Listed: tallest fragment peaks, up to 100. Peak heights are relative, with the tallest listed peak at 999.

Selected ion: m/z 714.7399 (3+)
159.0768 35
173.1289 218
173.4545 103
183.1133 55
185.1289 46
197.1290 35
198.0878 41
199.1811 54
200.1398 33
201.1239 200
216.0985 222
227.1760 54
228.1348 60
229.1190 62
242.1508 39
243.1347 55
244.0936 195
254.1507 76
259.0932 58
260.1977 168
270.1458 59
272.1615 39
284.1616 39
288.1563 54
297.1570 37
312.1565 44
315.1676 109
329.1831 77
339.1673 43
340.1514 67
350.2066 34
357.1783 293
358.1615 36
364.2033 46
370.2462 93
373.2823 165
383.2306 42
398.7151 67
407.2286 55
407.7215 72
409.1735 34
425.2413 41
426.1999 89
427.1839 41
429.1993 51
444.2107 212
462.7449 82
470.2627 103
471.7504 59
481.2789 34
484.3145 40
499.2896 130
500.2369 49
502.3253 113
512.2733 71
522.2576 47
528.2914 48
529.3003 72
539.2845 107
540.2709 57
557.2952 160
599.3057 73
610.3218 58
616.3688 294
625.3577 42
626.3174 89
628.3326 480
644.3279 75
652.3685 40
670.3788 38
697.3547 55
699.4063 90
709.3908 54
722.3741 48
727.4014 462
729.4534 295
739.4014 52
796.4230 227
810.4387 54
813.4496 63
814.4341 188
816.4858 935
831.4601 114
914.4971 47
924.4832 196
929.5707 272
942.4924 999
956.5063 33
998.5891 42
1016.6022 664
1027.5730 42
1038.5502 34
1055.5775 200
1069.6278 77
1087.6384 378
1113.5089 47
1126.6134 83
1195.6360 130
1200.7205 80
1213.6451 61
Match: KAGIEEVSQLASLSLNELLK
How sure: near certain, 99%
Mods: none; Precursor error: +1.6 ppm; Intensity explained: 84%; Taxon: Fusobacterium nucleatum; Neutral mass: 2141.198 Da
Marked peaks:
| m/z | ion |
|---|---|
| 159.08 | int. AS |
| 173.13 | int. SL-CO |
| 183.11 | b(2)-NH3 |
| 185.13 | int. LA |
| 198.09 | int. SQ-H2O |
| 199.18 | int. LL-CO |
| 200.14 | b(2) |
| 201.12 | int. SL |
| 216.10 | int. SQ |
| 227.18 | int. LL |
| 228.13 | int. LN |
| 229.12 | int. EV |
| 242.15 | int. QL |
| 243.13 | int. IE |
| 244.09 | int. NE |
| 254.15 | int. LAS-H2O |
| 259.09 | int. EE |
| 260.20 | y(2) |
| 270.15 | int. SLS-H2O |
| 272.16 | int. LAS |
| 288.16 | int. SLS |
| 297.16 | int. VSQ-H2O |
| 315.17 | int. VSQ |
| 329.18 | int. SQL |
| 339.17 | int. LNE-H2O |
| 340.15 | int. EEV-H2O |
| 357.18 | int. LNE |
| 358.16 | int. EEV |
| 364.20 | b(7)^2 |
| 370.25 | b(4) |
| 373.28 | y(3) |
| 398.72 | b(8)-H2O^2 |
| 407.72 | b(8)^2 |
| 429.20 | int. GIEE |
| 444.21 | int. EVSQ |
| 462.74 | b(9)-H2O^2 |
| 470.26 | int. LNEL |
| 471.75 | b(9)^2 |
| 481.28 | b(5)-H2O |
| 484.31 | y(4)-H2O |
| 499.29 | b(5) |
| 502.33 | y(4) |
| 528.29 | b(10)^2 |
| 610.32 | b(6)-H2O |
| 616.37 | y(5) |
| 628.33 | b(6) |
| 699.41 | y(13)-H2O^2 |
| 709.39 | b(7)-H2O |
| 727.40 | b(7) |
| 729.45 | y(6) |
| 796.42 | b(8)-H2O |
| 814.43 | b(8) |
| 816.49 | y(7) |
| 914.50 | a(9) |
| 924.48 | b(9)-H2O |
| 929.57 | y(8) |
| 942.49 | b(9) |
| 998.59 | y(9)-H2O |
| 1016.60 | y(9) |
| 1038.55 | b(10)-NH3 |
| 1055.58 | b(10) |
| 1069.63 | y(10)-H2O |
| 1087.64 | y(10) |
| 1126.61 | b(11) |
| 1195.64 | b(12)-H2O |
| 1200.72 | y(11) |
| 1213.65 | b(12) |

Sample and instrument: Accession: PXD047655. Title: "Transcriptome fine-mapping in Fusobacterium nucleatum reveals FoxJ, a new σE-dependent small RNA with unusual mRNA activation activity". The material is from Fusobacterium nucleatum subsp. nucleatum ATCC 23726. The sample: strain: ATCC 23726; material: cells; genome: NZ_CP028109.1. For digestion, trypsin was used. Instrument and fragmentation method: Orbitrap Fusion, HCD.